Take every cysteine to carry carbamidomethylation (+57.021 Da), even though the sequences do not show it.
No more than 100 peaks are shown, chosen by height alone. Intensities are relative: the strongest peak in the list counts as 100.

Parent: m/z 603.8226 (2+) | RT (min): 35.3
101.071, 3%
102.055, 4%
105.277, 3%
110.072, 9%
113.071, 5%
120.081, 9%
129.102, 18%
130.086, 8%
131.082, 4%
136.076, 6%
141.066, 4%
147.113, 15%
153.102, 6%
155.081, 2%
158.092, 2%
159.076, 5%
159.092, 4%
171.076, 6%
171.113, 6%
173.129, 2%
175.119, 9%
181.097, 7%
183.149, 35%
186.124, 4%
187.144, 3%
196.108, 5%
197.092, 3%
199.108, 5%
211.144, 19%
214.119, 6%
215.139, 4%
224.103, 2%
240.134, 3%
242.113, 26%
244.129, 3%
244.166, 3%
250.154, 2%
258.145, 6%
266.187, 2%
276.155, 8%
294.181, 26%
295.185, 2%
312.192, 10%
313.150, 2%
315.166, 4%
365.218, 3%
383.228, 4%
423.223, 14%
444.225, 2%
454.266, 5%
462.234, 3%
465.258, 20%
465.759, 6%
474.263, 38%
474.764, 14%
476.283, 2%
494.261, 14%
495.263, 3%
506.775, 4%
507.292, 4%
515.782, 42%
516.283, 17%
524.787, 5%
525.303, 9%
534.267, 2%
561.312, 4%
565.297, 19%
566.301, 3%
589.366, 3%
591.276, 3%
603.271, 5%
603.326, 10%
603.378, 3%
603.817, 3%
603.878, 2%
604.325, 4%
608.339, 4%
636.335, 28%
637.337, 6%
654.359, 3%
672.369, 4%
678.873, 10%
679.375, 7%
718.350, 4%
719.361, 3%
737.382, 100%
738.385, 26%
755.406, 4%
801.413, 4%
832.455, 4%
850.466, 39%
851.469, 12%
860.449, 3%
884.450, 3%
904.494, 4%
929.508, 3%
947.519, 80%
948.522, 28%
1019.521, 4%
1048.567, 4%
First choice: ASTPLTAAAFEK, probability 0.99
Molecular formula: C54H87N13O18; Calculated mass: 1205.6292 Da; Explained intensity: 80%; Backbone bonds with an ion: 10 of 11; Protein match: Nascent polypeptide-associated complex subunit alpha, muscle-specific form (NACA, E9PAV3); Organism: Homo sapiens; Observed mass: 1205.631 Da; Order taken from the database: A1-S2
Identified fragments:
- y1, 147.113
- y2, 276.155
- y3, 423.223
- y4, 494.261
- y5, 565.297
- y6, 636.335
- y7, 737.382
- y8, 850.466
- y9, 947.519
- y9^2, 474.263
- y10, 1048.567
- y10^2, 524.787
- b2, 159.076
- y1-H2O, 129.102
- y1-NH3, 130.086
- y2-H2O, 258.145
- y8-H2O, 832.455
- y9-H2O, 929.508
- y9-H2O^2, 465.258
- y10-H2O^2, 515.782
- b2-H2O, 141.066
- b3-H2O, 242.113
- a2, 131.082
- parent^2, 603.817
- internal TP-CO, 171.113
- internal TP-H2O, 181.097
- internal PL-CO, 183.149
- internal LT-CO, 187.144
- internal TP, 199.108
- internal PL, 211.144
- internal AAA, 214.119
- internal LT, 215.139
- internal TAA, 244.129
- internal TPL-H2O, 294.181
- internal TPL, 312.192
- internal TAAA, 315.166
- internal PLTA, 383.228
- internal PLTAA, 454.266
- internal PLTAAA, 525.303
- immonium E, 102.055
- immonium F, 120.081
- internal TPL-H2O 13C, 295.185
- y9-H2O^2 13C, 465.759
- y9^2 13C, 474.764
- y4 13C, 495.263
- y10-H2O^2 13C, 516.283
- y5 13C, 566.301
- y6 13C, 637.337
- y7 13C, 738.385
- y8 13C, 851.469
- y9 13C, 948.522

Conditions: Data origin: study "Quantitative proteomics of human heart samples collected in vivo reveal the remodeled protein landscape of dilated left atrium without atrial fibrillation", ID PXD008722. Organism of origin: Homo sapiens. Conditions of this sample: material: right atrium biopsy; clinical group: mitral valve regurgitation; fraction: 10. For digestion, trypsin was used. Setup: Q Exactive, HCD.